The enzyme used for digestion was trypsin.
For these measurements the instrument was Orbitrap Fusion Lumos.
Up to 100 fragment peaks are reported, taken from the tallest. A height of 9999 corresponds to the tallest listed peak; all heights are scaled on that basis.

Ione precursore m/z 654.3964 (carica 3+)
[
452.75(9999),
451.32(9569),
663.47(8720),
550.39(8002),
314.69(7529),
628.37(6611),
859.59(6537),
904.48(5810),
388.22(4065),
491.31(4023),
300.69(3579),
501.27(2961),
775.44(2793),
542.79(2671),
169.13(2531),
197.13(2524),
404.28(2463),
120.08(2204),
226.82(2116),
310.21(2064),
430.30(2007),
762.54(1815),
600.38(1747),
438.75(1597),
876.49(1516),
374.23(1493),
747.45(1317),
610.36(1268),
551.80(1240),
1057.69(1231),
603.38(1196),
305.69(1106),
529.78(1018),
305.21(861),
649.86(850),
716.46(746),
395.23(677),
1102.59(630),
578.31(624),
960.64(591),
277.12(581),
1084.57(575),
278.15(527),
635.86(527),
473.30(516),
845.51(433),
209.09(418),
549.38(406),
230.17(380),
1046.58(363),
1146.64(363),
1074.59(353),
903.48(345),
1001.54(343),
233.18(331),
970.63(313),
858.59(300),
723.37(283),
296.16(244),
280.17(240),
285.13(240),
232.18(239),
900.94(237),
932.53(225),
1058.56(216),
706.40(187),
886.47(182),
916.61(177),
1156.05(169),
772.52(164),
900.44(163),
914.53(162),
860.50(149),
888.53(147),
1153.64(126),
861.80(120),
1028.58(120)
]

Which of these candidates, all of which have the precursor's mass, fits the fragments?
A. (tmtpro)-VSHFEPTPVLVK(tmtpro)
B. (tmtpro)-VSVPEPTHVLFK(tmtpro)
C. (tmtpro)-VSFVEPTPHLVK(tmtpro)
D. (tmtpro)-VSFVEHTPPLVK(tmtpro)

It's A: (tmtpro)-VSHFEPTPVLVK(tmtpro).

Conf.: 99%
Fragment matches: b5++ (452.75), y1+ (451.32), y3+ (663.47), y2+ (550.39), b3++ (314.69), b3+ (628.37), y5+ (859.59), b5+ (904.48), b4++ (388.22), b2+ (491.31), b6++ (501.27), b4+ (775.44), b7-H2O++ (542.79), int(PV-CO) (169.13), int(PV) (197.13), b1+ (404.28), imm. F (120.08), int(PVL) (310.21), y5++ (430.30), y4+ (762.54), a3+ (600.38), a5+ (876.49), a4+ (747.45), b3-H2O+ (610.36), b7++ (551.80), y7+ (1057.69), b3-H2O++ (305.69), whole tag (305.21), b9++ (649.86), int(PTPV) (395.23), b7+ (1102.59), y6+ (960.64), int(FE) (277.12), b7-H2O+ (1084.57), int(PTP-H2O) (278.15), b2-H2O+ (473.30), a7+ (1074.59), b6+ (1001.54), int(PTP) (296.16), int(HF) (285.13), b10++ (706.40), b5-H2O+ (886.47)